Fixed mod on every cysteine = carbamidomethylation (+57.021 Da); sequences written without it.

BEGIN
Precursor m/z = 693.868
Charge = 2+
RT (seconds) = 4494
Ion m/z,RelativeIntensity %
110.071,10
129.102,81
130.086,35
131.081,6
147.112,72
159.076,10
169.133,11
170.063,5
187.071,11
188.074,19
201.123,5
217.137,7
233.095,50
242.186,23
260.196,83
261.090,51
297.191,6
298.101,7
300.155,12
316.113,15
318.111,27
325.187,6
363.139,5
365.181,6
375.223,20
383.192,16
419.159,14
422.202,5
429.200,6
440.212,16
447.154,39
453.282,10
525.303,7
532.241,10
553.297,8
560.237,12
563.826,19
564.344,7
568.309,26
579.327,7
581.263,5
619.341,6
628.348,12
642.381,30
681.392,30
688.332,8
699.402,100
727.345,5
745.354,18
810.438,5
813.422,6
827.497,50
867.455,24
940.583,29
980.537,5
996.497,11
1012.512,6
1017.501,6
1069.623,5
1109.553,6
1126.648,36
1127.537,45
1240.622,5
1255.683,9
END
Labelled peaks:
ion	m/z
y1 +K	147.112
y2 +I	260.196
y3 +D	375.223
y6 +PGI	642.381
y7 +G	699.402
y8 +K	827.497
y9 +L	940.583
y10 +E	1069.623
y11 +G	1126.648
y11(2+)	563.826
y12 +E	1255.683
y12(2+)	628.348
b2 +ME	261.090
b3 +G	318.111
b4 +E	447.154
b5 +L	560.237
b6 +K	688.332
b7 +G	745.354
b10 +PGI	1012.512
b11 +D	1127.537
b12 +I	1240.622
y1-H2O	129.102
y1-NH3	130.086
y2-H2O	242.186
y7-H2O	681.392
y12-H2O(2+)	619.341
b7-H2O	727.345
a2	233.095
a4	419.159
a5	532.241
int. EG-CO	159.076
int. EG	187.071
int. EGE-H2O	298.101
int. GEL	300.155
int. EGE	316.113
int. GPGI	325.187
int. PGID	383.192
int. EGEL	429.200
Sequences that fit:
1. MEGELKGPGIDIK: very strong
Explained intensity: 81%
Bonds covered: 10 of 12
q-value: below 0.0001
Order not fixed by the main ion series: P8-I10

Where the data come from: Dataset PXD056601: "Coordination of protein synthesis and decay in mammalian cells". Species sampled: Mus musculus. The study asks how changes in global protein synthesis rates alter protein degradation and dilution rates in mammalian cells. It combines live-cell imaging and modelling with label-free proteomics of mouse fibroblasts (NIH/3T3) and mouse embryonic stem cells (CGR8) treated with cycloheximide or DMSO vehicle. The proteins were cleaved with trypsin. Run on Orbitrap Exploris 480, fragmented with HCD.